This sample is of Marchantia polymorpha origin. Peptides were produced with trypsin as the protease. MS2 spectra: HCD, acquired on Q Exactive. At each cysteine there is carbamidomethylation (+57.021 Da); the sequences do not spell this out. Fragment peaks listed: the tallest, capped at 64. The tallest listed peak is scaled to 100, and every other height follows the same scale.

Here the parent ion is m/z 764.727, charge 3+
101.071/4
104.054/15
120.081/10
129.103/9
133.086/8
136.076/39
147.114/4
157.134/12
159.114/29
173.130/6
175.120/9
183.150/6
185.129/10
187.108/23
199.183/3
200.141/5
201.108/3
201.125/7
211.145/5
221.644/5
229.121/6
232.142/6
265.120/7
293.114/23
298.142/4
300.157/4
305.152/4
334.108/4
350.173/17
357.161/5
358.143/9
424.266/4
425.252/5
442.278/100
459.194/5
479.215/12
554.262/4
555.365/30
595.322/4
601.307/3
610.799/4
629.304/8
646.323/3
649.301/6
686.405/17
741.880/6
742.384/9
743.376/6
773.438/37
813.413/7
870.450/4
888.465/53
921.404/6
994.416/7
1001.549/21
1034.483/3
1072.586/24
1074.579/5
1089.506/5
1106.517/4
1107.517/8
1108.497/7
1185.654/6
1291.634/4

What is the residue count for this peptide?
21 residues long.

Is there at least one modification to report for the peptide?
Yes, it bears deamidation on Q7.

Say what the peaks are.
104.054 = M immonium | 136.076 = Y immonium | 157.134 = internal IA-CO | 159.114 = a2 | 175.120 = y1 | 183.150 = internal IP-CO | 185.129 = internal IA | 187.108 = b2 | 201.125 = internal ID-CO | 211.145 = internal IP | 221.644 = y4++ | 229.121 = internal ID | 232.142 = y2 | 265.120 = internal YE-CO | 293.114 = internal YE | 300.157 = internal AID | 334.108 = internal DSM | 350.173 = b3 | 358.143 = internal EPM | 424.266 = y4-H2O | 425.252 = y4-NH3 | 442.278 = y4 | 459.194 = internal PMQ(deam)T | 479.215 = b4 | 555.365 = y5 | 629.304 = internal PMQ(deam)TGL | 686.405 = y6 | 773.438 = y7 | 870.450 = y8-H2O | 888.465 = y8 | 994.416 = b9 | 1001.549 = y9 | 1072.586 = y10 | 1089.506 = b10-H2O | 1107.517 = b10 | 1291.634 = b12

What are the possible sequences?
SVYEPMQ(deam)TGLIAIDSMIPIGR
Certainty: highly likely

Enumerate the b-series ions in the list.
b2, b3, b4, b9, b10 and b12.